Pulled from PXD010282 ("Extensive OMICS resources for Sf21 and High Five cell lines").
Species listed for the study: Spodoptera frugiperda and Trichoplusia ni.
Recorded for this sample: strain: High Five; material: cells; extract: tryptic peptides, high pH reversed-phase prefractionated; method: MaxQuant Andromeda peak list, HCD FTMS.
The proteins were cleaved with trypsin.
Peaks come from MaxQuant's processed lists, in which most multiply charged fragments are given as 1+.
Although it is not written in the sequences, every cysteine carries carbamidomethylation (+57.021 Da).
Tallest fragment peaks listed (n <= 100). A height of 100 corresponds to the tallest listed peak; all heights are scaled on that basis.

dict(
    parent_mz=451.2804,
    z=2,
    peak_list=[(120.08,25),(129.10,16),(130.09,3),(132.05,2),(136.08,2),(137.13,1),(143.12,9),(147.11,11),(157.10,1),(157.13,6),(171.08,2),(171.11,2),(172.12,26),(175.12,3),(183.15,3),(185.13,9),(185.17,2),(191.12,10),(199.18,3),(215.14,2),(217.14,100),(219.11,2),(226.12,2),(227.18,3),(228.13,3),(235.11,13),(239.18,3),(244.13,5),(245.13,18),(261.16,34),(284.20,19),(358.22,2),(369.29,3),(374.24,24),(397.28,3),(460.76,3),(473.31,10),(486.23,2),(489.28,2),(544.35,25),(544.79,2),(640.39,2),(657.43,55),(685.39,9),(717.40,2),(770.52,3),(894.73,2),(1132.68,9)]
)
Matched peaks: {"y1 +K": 147.11, "y2 +N": 261.16, "y3 +I": 374.24, "y4 +V": 473.31, "y5 +A": 544.35, "y6 +L": 657.43, "y7 +I": 770.52, "b2 +MI": 245.13, "b3 +L": 358.22, "y1-H2O": 129.10, "y1-NH3": 130.09, "y2-NH3": 244.13, "a2": 217.14, "internal-AV-CO": 143.12, "internal-LA-CO": 157.13, "internal-AV": 171.11, "internal-LA": 185.13, "internal-IL-CO": 199.18, "internal-IL": 227.18, "internal-IN": 228.13, "internal-LAV": 284.20, "internal-ILAV": 397.28}
Proposed peptide: MILAVINK, probability 99%
Modified residues: none; Chemical formula: C41H76N10O10S; Monoisotopic mass: 900.5467 Da; Precursor error: -0.5 ppm; Matched intensity: 72%; Bond coverage: 7 of 7; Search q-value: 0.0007; Precursor neutral mass: 900.546 Da; Stretches of unproven order: none